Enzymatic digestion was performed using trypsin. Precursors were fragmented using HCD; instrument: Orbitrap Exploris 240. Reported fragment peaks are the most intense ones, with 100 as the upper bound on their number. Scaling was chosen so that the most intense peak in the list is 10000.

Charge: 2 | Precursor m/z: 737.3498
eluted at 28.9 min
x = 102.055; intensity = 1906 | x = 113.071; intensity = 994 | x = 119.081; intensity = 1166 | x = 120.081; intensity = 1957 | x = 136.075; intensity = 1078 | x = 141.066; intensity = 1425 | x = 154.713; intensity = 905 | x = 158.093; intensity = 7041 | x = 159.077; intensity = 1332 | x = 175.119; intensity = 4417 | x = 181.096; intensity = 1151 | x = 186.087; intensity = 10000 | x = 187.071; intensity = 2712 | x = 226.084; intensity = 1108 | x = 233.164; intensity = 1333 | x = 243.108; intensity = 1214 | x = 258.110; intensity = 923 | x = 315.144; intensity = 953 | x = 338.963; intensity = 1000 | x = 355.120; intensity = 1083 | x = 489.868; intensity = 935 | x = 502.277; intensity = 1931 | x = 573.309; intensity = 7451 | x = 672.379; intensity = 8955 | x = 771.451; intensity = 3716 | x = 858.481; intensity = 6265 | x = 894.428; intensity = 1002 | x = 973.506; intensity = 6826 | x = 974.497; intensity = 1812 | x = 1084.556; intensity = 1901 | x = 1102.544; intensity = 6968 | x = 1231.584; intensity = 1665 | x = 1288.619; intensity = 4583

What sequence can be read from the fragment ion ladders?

A precursor at m/z 737.3498 with charge 2+ means a neutral mass of 1472.685 Da.

y series, C-terminal residue first, counted from water plus a proton (19.018):
y1 175.119: +156.101 = R
y 502.277: +327.158 = an unassigned stretch
y 573.309: +71.032 = A
y 672.379: +99.070 = V
y 771.451: +99.072 = V
y 858.481: +87.030 = S
y 973.506: +115.025 = D
y 1102.544: +129.038 = E
y 1231.584: +129.040 = E
y 1288.619: +57.035 = G
Last y -> MH+ (whole peptide): 185.07 = a gap that could be A + N, or G + Q

Reading from the N-terminal end, the b series starts at a proton (1.007):
b2 186.087: +185.080 = a gap that could be A + N, or G + Q
b3 243.108: +57.021 = G

Sequence with mass gaps: <gap 185.080>GEEDSVVA<gap 327.158>R.

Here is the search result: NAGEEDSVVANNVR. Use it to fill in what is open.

Gap 185.080 -> NA (185.080)
Gap 327.158 -> NNV (327.154)
The peptide's calculated mass is 1472.686 Da.

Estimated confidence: almost certain, 99%
Peak labels: y1 175.119, y4 502.277, y5 573.309, y6 672.379, y7 771.451, y8 858.481, y9 973.506, y10 1102.544, y11 1231.584, y12 1288.619, b2 186.087, b3 243.108, b3-NH3 226.084, b4-NH3 355.120, a2 158.093, internal GE-CO 159.077, internal GE 187.071, internal AGE 258.110, immonium E 102.055